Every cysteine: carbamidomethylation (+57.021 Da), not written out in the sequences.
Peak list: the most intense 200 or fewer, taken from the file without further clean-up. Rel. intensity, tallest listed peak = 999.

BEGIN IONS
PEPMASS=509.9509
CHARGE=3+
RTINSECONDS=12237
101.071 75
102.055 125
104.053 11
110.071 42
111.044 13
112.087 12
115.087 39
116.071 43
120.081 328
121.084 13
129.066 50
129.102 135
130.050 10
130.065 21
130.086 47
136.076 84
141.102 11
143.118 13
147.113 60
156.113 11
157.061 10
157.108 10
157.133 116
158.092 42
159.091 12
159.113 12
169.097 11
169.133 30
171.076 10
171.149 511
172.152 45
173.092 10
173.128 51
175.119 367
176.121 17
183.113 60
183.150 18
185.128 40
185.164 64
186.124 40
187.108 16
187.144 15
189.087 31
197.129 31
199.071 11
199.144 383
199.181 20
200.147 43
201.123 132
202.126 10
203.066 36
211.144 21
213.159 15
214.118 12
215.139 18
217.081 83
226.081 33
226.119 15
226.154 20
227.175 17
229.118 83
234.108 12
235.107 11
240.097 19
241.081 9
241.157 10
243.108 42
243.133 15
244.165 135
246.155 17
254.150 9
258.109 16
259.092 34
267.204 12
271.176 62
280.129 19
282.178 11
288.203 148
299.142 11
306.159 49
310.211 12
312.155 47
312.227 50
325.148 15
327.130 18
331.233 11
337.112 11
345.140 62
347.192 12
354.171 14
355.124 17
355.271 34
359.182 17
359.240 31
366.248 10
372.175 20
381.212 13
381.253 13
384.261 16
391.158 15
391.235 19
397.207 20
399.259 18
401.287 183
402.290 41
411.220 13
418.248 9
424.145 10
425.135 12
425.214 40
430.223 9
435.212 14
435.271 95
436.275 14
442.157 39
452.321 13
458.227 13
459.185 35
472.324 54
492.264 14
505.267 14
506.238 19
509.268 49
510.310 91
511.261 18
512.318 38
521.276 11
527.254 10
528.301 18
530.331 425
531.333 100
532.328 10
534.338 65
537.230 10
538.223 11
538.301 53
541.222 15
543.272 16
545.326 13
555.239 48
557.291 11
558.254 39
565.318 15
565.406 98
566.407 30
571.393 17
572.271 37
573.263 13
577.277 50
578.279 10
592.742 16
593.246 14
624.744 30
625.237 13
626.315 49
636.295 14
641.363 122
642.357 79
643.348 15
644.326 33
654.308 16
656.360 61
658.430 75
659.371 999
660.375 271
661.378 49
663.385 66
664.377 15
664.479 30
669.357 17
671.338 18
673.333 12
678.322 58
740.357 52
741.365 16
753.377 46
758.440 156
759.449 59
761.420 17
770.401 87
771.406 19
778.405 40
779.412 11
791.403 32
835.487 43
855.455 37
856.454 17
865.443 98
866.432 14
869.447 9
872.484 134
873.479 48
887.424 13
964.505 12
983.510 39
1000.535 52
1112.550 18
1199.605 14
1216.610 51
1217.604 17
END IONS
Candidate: VVISEQNVEELLR
Certainty: secure, 99%
Mods: none
Monoisotopic mass: 1526.8304 Da
Precursor mass error: +0.3 ppm
Cleavages seen: 11 of 12
Source protein: Calicin (CCIN, Q13939)
Precursor neutral mass: 1526.831 Da
Order not shown by the fragments: none
Marked peaks:
  101.071 imm Q
  102.055 imm E
  112.087 imm R-NH3
  157.108 y1-H2O
  158.092 y1-NH3
  171.149 a2
  172.152 a2 isotope
  173.128 internal IS-CO
  175.119 y1
  176.121 y1 isotope
  183.113 internal IS-H2O
  185.164 internal VI-CO
  186.124 internal NV-CO
  189.087 internal SE-CO
  199.071 internal SE-H2O
  199.144 b2
  199.181 internal LL-CO
  200.147 b2 isotope
  201.123 internal IS
  202.126 internal IS isotope
  213.159 internal VI
  214.118 internal NV
  215.139 internal EL-CO
  217.081 internal SE
  227.175 internal LL
  229.118 internal VE
  240.097 internal EQ-H2O
  241.081 internal EE-H2O
  243.108 internal QN
  243.133 internal EL
  258.109 internal EQ
  259.092 internal EE
  271.176 y2-NH3
  288.203 y2
  312.227 b3
  327.130 internal SEQ-H2O
  345.140 internal SEQ
  372.175 internal EEL
  381.253 b4-H2O
  384.261 y3-NH3
  399.259 b4
  401.287 y3
  402.290 y3 isotope
  458.227 internal ISEQ
  459.185 internal SEQN
  492.264 y8-NH3++
  512.318 y4-H2O
  528.301 b5
  530.331 y4
  531.333 y4 isotope
  641.363 y5-H2O
  656.360 b6
  659.371 y5
  660.375 y5 isotope
  661.378 y5 2nd isotope
  753.377 b7-NH3
  758.440 y6
  759.449 y6 isotope
  770.401 b7
  771.406 b7 isotope
  855.455 y7-NH3
  856.454 y7-NH3 isotope
  872.484 y7
  983.510 y8-NH3
  1000.535 y8
  1112.550 y9-NH3
  1216.610 y10
  1217.604 y10 isotope

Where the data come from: This sample is of Homo sapiens origin. Recorded for this sample: material: ejaculated spermatozoa. Digestion of the proteins employed trypsin. Which fragmentation method? HCD.